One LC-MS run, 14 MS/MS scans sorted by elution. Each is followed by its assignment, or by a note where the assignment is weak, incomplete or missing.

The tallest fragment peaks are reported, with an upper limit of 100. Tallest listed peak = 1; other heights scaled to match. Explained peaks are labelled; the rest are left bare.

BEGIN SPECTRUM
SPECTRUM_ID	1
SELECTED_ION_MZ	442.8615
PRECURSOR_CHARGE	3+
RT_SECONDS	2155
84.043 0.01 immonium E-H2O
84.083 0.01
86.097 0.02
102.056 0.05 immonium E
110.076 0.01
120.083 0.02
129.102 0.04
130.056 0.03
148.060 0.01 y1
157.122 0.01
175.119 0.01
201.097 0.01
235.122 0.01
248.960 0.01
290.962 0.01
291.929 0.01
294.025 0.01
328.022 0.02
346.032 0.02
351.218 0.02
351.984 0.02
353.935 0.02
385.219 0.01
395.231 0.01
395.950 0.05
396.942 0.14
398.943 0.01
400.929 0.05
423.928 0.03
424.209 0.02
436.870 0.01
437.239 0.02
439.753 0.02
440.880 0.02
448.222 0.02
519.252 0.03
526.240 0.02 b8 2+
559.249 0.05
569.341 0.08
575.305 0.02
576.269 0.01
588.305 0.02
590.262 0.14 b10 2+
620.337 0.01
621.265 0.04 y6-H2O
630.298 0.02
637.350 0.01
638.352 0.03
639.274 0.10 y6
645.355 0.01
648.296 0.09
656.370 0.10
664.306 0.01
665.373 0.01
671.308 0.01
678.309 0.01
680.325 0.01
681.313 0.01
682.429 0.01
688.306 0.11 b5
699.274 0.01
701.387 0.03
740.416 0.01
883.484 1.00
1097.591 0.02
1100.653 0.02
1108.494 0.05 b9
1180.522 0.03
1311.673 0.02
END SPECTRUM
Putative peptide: TRDWEPHEGAE
Match confidence: 0.90
Modifications: none; Share of listed intensity explained: 18%; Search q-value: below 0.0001; Source protein: Glycerol kinase (glpK, C3KBM0)

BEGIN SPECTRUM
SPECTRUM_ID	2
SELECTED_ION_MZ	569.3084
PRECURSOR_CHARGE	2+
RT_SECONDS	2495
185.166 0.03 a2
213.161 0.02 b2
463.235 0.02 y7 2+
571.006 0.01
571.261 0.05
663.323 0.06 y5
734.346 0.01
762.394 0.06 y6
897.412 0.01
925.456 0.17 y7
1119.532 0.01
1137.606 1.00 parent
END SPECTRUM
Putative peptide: LVYVNKMDR
Match confidence: 0.45
Alternative assignments: IVYVNKMDR, probability 0.45
Leucine and isoleucine cannot be told apart here.

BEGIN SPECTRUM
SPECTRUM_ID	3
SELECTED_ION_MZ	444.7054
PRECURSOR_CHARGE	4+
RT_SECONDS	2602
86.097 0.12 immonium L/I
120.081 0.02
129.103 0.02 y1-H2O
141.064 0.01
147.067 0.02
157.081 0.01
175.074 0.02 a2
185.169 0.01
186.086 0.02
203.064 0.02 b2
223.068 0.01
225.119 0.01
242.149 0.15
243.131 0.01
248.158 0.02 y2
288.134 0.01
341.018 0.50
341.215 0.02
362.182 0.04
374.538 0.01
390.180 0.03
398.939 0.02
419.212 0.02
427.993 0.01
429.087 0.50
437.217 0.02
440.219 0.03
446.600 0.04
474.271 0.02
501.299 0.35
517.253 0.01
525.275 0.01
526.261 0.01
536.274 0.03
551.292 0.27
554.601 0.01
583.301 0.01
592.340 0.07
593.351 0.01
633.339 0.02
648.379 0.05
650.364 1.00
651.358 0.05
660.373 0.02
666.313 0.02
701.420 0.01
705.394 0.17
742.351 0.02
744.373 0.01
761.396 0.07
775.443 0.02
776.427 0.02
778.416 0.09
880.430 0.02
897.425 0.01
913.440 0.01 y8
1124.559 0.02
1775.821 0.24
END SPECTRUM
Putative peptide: DSGKMWGTDGQLHDTK
Match confidence: 0.60
Alternative assignments: another sequence or form, probability 0.40

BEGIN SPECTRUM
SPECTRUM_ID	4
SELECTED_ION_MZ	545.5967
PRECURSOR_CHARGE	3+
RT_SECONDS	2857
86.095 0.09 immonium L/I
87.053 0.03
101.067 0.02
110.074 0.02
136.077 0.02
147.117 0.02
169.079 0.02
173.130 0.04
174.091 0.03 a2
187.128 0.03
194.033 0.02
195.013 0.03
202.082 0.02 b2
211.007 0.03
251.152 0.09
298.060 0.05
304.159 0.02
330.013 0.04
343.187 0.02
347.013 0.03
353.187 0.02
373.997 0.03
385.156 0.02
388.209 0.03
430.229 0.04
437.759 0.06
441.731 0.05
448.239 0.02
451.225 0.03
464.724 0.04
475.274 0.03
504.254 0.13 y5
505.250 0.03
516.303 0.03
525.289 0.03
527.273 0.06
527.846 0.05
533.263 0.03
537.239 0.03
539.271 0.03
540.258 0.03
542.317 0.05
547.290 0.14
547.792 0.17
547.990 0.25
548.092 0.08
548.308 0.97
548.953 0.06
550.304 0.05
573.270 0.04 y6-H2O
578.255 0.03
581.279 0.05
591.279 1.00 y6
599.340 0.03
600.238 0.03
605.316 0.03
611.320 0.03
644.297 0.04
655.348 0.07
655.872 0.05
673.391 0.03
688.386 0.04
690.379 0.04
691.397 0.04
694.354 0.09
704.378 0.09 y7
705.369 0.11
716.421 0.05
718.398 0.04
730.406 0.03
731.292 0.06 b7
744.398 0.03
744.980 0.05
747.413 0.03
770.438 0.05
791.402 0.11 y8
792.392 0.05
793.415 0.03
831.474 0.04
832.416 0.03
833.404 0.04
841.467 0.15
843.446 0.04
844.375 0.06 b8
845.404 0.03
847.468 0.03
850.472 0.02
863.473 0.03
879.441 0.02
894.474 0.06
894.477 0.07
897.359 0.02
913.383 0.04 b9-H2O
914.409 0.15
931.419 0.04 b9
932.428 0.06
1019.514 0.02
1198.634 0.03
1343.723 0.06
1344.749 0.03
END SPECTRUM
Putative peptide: NSSNVDNLSISGANSR
Match confidence: 0.90
Modifications: none; Share of listed intensity explained: 25%; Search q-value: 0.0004

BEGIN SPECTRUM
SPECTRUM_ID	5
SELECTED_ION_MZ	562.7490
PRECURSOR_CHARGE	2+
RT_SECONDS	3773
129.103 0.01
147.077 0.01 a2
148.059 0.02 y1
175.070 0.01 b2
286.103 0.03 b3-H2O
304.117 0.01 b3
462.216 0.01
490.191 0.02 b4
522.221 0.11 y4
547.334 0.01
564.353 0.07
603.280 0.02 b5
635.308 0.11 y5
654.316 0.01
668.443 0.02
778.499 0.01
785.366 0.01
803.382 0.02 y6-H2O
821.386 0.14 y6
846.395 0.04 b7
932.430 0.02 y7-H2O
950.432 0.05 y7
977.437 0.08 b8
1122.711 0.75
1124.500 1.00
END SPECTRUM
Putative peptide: SSEWLKDME
Match confidence: 0.99
Modifications: none; Share of listed intensity explained: 26%; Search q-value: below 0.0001

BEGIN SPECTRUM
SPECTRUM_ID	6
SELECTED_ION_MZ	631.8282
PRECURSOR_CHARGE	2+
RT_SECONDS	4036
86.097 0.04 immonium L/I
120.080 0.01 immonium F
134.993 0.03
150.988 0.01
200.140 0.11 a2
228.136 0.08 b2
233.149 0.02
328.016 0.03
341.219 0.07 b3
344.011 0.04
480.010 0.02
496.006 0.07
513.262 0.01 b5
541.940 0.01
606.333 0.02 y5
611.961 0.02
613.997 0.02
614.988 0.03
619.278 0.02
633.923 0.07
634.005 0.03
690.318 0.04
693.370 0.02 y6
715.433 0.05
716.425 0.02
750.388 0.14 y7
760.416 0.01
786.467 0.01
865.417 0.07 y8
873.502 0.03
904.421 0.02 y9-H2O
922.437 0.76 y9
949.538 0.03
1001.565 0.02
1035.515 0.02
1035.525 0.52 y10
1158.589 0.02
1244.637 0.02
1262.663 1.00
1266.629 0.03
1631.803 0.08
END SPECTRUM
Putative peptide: NLLGDGSQFGVR
Match confidence: 0.99
Modifications: none; Share of listed intensity explained: 51%; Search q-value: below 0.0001

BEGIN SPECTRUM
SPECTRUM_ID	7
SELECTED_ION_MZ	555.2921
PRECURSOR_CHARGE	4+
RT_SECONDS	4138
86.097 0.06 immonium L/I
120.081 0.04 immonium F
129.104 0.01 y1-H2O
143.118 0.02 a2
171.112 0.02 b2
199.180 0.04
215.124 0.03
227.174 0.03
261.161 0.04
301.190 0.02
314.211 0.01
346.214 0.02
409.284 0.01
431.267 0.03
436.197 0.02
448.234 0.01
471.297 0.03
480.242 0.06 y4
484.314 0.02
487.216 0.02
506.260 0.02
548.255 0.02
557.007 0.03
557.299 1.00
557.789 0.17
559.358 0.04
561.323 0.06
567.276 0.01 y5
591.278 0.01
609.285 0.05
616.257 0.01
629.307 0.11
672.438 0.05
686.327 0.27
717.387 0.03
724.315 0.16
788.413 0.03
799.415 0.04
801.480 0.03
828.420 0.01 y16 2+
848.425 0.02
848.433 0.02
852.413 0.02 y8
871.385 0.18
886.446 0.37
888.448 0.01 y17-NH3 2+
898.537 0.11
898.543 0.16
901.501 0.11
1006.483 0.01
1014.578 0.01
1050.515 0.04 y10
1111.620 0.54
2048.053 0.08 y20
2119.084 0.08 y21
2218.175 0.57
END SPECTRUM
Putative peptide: VAAAIHAGTFKTPTGDLSFDAK
Match confidence: 0.90
Modifications: none; Share of listed intensity explained: 9%; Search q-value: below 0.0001

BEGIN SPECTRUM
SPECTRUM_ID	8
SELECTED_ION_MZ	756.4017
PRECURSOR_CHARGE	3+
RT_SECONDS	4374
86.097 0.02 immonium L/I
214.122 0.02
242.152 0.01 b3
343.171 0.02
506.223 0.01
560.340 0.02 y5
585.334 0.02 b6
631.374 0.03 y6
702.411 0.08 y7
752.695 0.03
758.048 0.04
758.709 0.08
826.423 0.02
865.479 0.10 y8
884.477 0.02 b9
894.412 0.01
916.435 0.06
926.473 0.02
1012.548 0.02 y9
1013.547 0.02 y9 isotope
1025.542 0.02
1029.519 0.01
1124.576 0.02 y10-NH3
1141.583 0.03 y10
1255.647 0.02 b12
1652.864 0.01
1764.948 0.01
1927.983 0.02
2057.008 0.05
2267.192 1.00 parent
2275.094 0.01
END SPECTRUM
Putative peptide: AGITKNPTTLEEFYAAGDKLK
Match confidence: 0.90
Modifications: none; Share of listed intensity explained: 76%; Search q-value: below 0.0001

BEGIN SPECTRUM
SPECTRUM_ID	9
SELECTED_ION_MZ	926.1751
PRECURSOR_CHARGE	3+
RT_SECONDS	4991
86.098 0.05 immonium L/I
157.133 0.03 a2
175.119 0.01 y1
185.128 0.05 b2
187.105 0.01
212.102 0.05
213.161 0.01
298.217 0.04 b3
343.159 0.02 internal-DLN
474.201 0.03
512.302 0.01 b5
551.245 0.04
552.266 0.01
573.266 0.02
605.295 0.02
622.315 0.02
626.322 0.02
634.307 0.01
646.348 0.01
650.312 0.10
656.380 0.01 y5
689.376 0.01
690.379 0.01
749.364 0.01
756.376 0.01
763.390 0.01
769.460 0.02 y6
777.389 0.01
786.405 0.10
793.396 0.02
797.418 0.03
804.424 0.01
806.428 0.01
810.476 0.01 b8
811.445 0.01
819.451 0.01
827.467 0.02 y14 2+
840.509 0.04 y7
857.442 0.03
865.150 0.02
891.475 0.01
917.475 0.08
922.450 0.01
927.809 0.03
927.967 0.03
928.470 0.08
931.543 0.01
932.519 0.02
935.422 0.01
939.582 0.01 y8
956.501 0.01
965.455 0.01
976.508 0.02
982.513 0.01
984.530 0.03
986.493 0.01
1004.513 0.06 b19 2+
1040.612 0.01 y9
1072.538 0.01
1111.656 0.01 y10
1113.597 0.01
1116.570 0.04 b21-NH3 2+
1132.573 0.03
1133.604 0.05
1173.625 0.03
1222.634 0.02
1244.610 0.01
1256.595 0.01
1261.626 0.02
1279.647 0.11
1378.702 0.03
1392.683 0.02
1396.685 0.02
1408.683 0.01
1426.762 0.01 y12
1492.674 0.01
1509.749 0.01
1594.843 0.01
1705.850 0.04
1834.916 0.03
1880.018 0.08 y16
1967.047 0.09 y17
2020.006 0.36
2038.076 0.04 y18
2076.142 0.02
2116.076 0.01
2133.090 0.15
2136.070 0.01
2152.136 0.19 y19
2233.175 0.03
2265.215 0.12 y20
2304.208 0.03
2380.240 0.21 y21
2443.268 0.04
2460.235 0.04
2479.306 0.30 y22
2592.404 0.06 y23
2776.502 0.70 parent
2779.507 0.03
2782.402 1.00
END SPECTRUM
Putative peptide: AIIVDLNASPEARWEATVALQKQPR
Match confidence: 0.99
Modifications: none; Share of listed intensity explained: 41%; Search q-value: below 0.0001; Source protein: Small ribosomal subunit protein uS14 (rpsN, A0A423N898)

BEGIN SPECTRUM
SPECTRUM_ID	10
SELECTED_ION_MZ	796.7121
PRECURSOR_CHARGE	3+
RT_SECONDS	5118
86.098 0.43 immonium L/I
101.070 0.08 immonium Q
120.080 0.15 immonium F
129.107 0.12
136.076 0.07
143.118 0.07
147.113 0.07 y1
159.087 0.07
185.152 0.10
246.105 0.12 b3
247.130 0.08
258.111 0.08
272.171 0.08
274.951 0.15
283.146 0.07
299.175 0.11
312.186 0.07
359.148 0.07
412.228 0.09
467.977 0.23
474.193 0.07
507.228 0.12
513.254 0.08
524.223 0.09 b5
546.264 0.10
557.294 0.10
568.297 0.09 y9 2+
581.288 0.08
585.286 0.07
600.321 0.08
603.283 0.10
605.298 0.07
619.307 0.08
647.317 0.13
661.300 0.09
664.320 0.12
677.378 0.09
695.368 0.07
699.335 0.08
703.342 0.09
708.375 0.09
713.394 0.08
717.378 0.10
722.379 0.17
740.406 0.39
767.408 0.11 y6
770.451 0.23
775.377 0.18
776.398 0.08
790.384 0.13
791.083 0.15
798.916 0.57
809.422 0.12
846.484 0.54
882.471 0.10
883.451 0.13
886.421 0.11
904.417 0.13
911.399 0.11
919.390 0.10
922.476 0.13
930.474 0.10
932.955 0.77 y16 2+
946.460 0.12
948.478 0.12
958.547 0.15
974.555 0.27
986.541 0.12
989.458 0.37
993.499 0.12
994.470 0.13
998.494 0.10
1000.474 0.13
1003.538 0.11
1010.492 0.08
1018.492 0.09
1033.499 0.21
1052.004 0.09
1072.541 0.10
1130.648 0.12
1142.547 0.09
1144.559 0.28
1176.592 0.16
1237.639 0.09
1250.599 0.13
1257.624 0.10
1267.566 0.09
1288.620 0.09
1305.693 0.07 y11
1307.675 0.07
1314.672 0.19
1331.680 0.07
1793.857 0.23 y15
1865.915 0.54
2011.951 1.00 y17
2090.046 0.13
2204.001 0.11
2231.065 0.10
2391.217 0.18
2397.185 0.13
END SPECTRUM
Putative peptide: TGSMFAC[+57.0215]EQAGIRPDFLC[+57.0215]LSK
Match confidence: 0.90
Modifications: carbamidomethylation on C7 and carbamidomethylation on C18; Share of listed intensity explained: 22%; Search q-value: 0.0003

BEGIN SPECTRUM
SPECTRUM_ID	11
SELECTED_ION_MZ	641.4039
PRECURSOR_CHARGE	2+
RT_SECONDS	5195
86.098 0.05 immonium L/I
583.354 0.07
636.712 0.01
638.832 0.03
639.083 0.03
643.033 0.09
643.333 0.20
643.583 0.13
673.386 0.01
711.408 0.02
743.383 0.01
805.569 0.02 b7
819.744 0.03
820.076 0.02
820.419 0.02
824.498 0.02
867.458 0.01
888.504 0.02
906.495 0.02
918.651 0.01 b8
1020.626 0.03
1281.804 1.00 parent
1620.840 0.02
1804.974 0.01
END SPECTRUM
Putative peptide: LRPLLVLLC[+57.0215]GK
Match confidence: 0.60
Alternative assignments: another sequence or form, probability 0.40

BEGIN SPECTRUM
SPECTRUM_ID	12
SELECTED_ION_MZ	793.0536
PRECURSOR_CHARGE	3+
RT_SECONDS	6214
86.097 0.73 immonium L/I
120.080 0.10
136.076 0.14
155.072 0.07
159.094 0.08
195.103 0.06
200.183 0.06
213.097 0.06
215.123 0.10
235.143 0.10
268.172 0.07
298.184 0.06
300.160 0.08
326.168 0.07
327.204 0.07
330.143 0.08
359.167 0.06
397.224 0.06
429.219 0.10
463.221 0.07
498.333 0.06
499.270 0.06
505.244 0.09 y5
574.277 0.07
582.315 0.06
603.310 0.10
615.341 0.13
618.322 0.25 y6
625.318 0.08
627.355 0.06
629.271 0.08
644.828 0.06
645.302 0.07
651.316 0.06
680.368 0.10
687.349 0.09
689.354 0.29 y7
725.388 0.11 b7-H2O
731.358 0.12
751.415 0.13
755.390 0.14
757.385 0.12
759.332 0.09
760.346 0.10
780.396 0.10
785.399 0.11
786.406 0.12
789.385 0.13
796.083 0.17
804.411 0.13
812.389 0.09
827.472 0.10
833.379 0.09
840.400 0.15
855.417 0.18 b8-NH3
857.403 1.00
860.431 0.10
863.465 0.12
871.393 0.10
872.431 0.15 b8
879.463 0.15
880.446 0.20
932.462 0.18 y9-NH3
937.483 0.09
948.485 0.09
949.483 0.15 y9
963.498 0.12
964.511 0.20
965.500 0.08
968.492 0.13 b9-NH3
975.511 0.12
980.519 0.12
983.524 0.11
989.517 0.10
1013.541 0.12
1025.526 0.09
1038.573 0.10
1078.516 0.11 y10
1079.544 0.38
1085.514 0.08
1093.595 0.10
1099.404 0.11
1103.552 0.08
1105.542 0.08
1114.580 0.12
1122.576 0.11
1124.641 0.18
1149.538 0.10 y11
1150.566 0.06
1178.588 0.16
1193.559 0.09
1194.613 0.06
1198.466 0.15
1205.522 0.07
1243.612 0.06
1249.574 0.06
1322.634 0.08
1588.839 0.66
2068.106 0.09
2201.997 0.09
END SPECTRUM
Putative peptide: LTLNTAEELQDAEM[+15.9949]LALDASGR
Match confidence: 0.90
Modifications: oxidation on M14; Share of listed intensity explained: 19%; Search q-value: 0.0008; Source protein: Glucans biosynthesis glucosyltransferase H (opgH, A0ABY1TAT6)

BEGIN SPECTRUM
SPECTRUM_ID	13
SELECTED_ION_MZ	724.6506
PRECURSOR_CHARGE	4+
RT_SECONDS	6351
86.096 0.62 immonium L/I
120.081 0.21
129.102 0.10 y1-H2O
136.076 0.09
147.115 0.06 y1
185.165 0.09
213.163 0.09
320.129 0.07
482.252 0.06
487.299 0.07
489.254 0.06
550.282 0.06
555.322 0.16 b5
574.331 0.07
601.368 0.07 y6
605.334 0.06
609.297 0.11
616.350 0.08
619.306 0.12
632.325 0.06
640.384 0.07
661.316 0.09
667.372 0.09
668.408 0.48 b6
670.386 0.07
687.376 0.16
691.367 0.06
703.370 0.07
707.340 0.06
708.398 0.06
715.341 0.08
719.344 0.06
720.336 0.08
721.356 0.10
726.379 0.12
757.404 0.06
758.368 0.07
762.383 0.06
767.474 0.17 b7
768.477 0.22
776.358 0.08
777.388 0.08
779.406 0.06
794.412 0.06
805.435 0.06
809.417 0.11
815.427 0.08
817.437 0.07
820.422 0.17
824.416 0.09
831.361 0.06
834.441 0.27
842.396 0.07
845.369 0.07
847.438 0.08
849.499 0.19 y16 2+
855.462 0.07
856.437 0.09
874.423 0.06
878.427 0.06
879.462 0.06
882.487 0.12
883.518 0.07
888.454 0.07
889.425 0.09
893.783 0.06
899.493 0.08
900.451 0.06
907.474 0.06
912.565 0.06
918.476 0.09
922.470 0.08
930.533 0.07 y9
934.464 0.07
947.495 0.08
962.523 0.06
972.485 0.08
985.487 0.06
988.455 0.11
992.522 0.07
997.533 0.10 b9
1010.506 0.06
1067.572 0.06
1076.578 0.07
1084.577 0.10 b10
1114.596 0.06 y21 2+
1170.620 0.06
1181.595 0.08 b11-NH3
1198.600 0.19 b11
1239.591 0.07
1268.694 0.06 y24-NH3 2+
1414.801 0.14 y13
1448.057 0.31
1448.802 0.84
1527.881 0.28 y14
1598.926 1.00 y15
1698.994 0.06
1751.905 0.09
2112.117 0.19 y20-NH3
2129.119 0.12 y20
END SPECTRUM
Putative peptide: GREVLLVDDSNVALSQLRDTLGQLGVK
Match confidence: 0.90
Modifications: none; Share of listed intensity explained: 36%; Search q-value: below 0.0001

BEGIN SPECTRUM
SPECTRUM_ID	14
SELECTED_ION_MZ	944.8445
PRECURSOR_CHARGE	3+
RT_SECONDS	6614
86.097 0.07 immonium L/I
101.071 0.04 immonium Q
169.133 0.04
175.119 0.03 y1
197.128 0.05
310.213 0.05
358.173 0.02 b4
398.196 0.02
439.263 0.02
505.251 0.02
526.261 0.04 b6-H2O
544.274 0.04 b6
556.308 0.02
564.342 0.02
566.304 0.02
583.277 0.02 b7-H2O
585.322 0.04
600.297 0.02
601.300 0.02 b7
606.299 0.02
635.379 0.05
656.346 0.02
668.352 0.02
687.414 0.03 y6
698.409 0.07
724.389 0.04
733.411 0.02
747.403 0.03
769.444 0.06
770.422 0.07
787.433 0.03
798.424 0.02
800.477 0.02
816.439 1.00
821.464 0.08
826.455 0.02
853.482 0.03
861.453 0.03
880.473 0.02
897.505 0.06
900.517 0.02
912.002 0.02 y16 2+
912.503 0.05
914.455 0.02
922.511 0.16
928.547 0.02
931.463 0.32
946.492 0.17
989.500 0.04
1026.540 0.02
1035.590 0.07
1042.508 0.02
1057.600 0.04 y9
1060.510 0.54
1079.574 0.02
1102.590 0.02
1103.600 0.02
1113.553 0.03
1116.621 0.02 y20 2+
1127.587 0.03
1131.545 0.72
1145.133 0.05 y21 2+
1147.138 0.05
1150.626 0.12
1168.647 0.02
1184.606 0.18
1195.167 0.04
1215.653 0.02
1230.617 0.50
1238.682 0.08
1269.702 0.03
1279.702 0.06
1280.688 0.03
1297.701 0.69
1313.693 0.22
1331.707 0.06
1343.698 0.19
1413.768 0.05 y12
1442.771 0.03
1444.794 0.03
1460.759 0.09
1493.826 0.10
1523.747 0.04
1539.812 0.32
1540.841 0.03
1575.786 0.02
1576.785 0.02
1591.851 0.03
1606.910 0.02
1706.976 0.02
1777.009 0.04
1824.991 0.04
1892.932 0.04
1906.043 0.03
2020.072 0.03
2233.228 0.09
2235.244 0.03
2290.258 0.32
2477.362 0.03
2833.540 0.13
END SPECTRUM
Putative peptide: SAAQSVGPQALPALQEQVEQILAEAKR
Match confidence: 0.45
Alternative assignments: SAAQSVGPQALPALQEQVEQIIAEAKR, probability 0.45
Leucine and isoleucine cannot be told apart here.

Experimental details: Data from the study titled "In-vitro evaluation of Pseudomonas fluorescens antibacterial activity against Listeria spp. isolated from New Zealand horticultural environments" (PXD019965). Derived from Pseudomonas fluorescens. The sample: material: cells; medium: BHI broth; time: 24 h growth; extract: whole-cell lysate, tryptic digest. Proteolysis: trypsin. Note that the instrument was TripleTOF 6600.